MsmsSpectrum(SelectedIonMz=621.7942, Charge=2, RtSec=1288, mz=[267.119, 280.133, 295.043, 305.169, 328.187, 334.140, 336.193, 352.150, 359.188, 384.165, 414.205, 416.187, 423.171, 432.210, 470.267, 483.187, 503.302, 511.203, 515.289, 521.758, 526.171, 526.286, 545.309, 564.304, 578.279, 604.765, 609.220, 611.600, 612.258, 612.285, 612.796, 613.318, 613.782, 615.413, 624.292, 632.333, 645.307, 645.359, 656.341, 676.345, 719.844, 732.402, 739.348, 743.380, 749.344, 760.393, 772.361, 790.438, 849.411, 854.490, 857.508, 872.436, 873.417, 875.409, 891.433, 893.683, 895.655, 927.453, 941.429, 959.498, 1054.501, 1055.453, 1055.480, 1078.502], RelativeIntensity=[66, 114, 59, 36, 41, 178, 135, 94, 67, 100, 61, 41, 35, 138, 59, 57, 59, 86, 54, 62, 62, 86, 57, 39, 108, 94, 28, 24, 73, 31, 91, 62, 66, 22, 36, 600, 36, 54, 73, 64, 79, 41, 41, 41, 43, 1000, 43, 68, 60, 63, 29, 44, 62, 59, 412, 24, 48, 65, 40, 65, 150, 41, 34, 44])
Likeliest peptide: STYMQSLQER - 99%
PTMs: none
Theoretical neutral mass: 1241.5710 Da
Bond coverage: 6 of 9
Protein: Uncharacterized protein (CHLRE_06g251400v5, A8HYN3)
Measured neutral mass: 1241.574 Da
Order taken from the database: L7-R10
Peak annotations: 545.309 [y4], 632.333 [y5], 760.393 [y6], 891.433 [y7], 1054.501 [y8], 578.279 [y9^2], 352.150 [b3], 483.187 [b4], 414.205 [y3-H2O], 743.380 [y6-NH3], 873.417 [y7-H2O], 334.140 [b3-H2O], 612.796 [precursor-H2O^2], 423.171 [YMQ internal]

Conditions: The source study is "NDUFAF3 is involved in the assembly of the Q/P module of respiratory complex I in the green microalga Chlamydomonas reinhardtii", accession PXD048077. The biological material was derived from Chlamydomonas reinhardtii. Sample details: material: purified mitochondria; extract: immunoprecipitation eluate. Peptides were produced with trypsin as the protease. Analysis was carried out on Q Exactive.